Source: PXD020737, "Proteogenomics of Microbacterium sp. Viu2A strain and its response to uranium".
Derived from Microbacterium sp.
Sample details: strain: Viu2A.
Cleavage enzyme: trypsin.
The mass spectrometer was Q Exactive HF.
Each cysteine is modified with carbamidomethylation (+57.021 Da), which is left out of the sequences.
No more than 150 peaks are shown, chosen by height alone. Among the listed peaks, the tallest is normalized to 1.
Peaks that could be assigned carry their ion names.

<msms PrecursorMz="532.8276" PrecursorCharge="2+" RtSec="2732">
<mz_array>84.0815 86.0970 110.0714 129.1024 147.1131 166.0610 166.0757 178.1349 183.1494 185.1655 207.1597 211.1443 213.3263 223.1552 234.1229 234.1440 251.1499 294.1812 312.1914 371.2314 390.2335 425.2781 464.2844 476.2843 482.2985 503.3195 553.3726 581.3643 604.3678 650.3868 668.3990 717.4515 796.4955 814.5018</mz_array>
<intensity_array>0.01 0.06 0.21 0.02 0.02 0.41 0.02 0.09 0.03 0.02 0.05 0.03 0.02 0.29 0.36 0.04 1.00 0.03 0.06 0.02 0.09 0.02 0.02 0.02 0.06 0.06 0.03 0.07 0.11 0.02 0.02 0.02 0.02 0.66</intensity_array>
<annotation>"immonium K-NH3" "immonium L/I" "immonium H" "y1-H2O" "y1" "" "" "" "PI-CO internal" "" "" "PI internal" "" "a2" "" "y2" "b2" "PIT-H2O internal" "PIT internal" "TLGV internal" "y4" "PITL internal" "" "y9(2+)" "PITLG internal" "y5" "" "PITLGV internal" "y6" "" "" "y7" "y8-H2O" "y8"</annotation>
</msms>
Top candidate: LHPITLGVSK - 99%
Modified residues: none | Molecular formula: C49H85N13O13 | Calculated monoisotopic mass: 1063.6390 Da | Share of listed intensity explained: 74% | Backbone bonds with an ion: 8 of 9